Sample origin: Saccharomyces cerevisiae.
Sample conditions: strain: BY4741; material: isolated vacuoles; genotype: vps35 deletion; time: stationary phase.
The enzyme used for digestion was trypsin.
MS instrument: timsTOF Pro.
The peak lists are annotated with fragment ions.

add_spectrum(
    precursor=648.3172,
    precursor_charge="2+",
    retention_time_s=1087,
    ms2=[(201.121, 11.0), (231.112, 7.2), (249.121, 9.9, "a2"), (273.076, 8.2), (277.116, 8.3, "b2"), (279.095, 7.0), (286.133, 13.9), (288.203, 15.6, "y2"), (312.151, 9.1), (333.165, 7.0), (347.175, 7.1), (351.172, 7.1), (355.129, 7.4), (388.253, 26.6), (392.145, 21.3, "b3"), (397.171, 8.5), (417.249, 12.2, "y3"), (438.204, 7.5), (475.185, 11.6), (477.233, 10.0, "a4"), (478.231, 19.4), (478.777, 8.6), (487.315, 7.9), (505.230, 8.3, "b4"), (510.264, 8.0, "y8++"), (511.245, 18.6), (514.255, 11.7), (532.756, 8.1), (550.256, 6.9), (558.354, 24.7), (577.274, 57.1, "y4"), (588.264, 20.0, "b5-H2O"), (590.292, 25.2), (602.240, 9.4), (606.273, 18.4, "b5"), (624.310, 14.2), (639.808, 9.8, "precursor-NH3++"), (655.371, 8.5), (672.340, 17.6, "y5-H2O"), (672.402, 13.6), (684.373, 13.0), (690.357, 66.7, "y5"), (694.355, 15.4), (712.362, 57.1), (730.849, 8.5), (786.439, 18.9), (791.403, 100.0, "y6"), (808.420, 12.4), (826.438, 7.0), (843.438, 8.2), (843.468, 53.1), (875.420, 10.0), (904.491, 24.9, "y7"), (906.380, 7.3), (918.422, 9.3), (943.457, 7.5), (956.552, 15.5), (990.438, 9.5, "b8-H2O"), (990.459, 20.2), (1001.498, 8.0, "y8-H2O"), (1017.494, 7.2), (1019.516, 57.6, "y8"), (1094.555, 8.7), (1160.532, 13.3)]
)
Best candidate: FEDLTIC[Carbamidomethyl]ELR
ID confidence: 99%
Formula: C56H90N14O19S; Calculated monoisotopic mass: 1294.6227 Da; Error: -2.2 ppm; Cleavages seen: 7 of 9; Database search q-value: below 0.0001; Organism: Saccharomyces cerevisiae; Observed mass: 1294.620 Da; Order taken from the database: F1-E2, L9-R10